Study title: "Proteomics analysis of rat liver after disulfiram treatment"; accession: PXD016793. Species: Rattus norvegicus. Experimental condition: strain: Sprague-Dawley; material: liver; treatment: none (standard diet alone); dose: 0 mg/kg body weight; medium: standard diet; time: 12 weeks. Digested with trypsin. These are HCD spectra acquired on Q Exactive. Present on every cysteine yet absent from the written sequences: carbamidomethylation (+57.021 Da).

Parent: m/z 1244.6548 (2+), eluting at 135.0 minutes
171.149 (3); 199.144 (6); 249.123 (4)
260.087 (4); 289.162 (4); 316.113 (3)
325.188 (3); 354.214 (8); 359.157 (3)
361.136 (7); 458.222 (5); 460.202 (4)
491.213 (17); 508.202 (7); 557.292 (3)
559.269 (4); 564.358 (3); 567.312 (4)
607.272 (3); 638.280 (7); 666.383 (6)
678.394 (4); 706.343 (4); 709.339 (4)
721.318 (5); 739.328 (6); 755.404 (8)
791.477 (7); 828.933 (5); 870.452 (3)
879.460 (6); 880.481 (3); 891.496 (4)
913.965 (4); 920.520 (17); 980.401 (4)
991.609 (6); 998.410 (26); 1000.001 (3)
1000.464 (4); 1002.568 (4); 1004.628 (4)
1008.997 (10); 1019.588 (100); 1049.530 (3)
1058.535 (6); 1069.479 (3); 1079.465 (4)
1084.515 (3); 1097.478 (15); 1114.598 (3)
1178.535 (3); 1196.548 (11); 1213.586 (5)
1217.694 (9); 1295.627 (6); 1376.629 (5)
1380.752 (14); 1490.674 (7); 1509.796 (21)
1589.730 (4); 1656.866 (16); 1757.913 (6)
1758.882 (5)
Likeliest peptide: KGPAPLNLEVPTYEFTSGDVVVVG
Certainty: 0.99
PTMs: none | Error: +2.1 ppm | Cleavages seen: 12 of 23 | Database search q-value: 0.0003 | Protein: Cytochrome b-c1 complex subunit Rieske, mitochondrial (Uqcrfs1, P20788) | Residues: 251-274 | Measured neutral mass: 2487.295 Da | Order taken from the database: K1-A4, P5-N7, P11-T12, S17-D19, V21-G24
Peak annotations: b4 354.214, b7 +PLN 678.394, b8 +L 791.477, b9 +E 920.520, b10 +V 1019.588, b12 +PT 1217.694, b13 +Y 1380.752, b14 +E 1509.796, b14 2+ 755.404, b15 +F 1656.866, b15 2+ 828.933, b16 +T 1757.913, b16 2+ 879.460, b19 2+ +SGD 1008.997, b20 2+ +V 1058.535, b10-NH3 1002.568, b16-H2O 2+ 870.452, b17-H2O 2+ 913.965, b19-H2O 2+ 1000.001, b20-H2O 2+ 1049.530, internal VV-CO 171.149, internal VV 199.144, internal FT 249.123, internal SGD 260.087, internal PLN 325.188, internal SGDV 359.157, internal TSGD 361.136, internal PTYE 491.213, internal PLNLE 567.312, internal PTYEF 638.280, internal PLNLEV 666.383, internal PTYEFT 739.328